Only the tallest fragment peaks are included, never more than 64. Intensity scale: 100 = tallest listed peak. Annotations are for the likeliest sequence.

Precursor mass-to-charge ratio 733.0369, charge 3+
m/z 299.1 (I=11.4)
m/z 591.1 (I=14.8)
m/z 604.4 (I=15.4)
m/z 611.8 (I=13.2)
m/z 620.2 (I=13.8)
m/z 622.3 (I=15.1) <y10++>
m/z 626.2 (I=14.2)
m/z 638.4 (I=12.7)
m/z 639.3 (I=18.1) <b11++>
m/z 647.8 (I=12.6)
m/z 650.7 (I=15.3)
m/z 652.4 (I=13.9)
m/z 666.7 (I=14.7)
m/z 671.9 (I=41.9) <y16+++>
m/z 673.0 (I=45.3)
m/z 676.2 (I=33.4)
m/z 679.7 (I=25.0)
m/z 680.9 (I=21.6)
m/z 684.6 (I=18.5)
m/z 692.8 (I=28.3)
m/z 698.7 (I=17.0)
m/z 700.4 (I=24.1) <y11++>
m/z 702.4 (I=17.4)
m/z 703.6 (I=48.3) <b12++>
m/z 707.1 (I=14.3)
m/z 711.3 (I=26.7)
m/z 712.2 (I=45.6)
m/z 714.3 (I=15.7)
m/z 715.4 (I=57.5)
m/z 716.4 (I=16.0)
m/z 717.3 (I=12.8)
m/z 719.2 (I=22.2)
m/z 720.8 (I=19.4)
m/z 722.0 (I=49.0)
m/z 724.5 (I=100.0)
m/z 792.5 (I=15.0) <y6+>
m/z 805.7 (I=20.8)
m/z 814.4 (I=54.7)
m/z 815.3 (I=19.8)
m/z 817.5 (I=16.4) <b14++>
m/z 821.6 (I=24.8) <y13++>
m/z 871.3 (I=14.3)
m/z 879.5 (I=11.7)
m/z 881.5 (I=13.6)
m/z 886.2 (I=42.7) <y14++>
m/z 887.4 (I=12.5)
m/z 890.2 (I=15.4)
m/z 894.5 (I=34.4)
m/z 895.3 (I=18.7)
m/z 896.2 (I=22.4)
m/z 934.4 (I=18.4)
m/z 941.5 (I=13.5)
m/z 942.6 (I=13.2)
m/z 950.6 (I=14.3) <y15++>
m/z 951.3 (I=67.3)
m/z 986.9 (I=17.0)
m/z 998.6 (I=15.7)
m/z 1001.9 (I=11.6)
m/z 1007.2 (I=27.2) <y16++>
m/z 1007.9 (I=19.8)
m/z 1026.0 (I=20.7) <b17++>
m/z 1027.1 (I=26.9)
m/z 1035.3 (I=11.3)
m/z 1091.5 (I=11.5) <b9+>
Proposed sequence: ALLEEIERHGEKVEEC[Carbamidomethyl]QK
Certainty: high, 99%
Other candidates: none found
Precursor error: +2.0 ppm
Bonds covered: 11 of 17
Protein match: Plectin (Plec, Q9QXS1)
Order not shown by the fragments: A1-L2, I6-E7, G10-E11, V13-E14, E15-Q17

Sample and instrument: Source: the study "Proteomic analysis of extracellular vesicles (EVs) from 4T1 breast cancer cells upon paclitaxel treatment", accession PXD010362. Sample source (organism): Mus musculus. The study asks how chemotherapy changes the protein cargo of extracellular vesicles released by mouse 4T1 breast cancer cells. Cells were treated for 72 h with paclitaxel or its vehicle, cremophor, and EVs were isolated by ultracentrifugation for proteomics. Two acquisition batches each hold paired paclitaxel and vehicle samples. Sample details: strain: 4T1; material: extracellular vesicles; treatment: vehicle (cremophor); time: 72 h; medium: EV-depleted medium with 5% FBS. The spectra were recorded on LTQ Orbitrap Elite. Fragment tolerance: 0.5 m/z.